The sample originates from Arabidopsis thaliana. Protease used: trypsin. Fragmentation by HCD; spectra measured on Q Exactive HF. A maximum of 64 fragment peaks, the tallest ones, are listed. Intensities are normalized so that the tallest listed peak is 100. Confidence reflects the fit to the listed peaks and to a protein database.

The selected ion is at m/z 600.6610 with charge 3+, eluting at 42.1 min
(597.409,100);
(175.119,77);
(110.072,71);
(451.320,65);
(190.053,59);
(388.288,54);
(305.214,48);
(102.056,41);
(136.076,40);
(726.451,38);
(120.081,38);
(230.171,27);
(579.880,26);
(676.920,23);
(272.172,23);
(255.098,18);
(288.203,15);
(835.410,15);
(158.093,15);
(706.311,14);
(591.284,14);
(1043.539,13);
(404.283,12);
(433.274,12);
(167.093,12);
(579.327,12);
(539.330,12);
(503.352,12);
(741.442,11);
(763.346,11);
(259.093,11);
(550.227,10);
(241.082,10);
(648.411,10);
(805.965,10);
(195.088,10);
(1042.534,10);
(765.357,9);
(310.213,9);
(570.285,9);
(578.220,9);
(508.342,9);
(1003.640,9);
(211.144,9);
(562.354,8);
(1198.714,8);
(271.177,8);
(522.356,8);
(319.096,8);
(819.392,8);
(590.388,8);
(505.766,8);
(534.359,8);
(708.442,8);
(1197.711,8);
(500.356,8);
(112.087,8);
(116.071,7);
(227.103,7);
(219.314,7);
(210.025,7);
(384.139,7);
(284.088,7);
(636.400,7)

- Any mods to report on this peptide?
  Affirmative: acetylation on the N-terminus, oxidation on M1 and a TMTpro tag on K6.

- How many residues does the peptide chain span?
  12 residues long.

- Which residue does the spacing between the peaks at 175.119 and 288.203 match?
  A gap of 113.084 fits leucine or isoleucine (L/I), residue mass 113.084.

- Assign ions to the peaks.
  102.056 Imm-E, 110.072 Imm-H, 112.087 Imm-R-NH3, 158.093 y_1-NH3, 167.093 internal GH-CO, 175.119 y_1, 190.053 b_1, 195.088 internal GH, 211.144 internal PL, 227.103 internal EP, 241.082 internal EE-H2O, 255.098 b_2-CH4SO, 259.093 internal EE, 271.177 y_2-NH3, 288.203 y_2, 305.214 tag ion, 310.213 internal PLV, 319.096 b_2, 384.139 b_3-CH4SO, 500.356 y_4, 534.359 internal K[+304.2071]E-CO, 562.354 internal K[+304.2071]E, 578.220 b_5-CH4SO, 579.327 p-CH4SO^3+, 579.880 y_7^2+, 597.409 y_5, 648.411 y_8^2+, 676.920 y_9^2+, 708.442 y_6-H2O, 726.451 y_6, 741.442 y_10^2+, 805.965 y_11^2+

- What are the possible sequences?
  1. [+42.0106]-M[+15.9949]EEGHK[+304.2071]EPLVLR (confidence 99%)

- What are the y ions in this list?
  y1, y2, y4, y5, y6, y7, y8, y9, y10 and y11.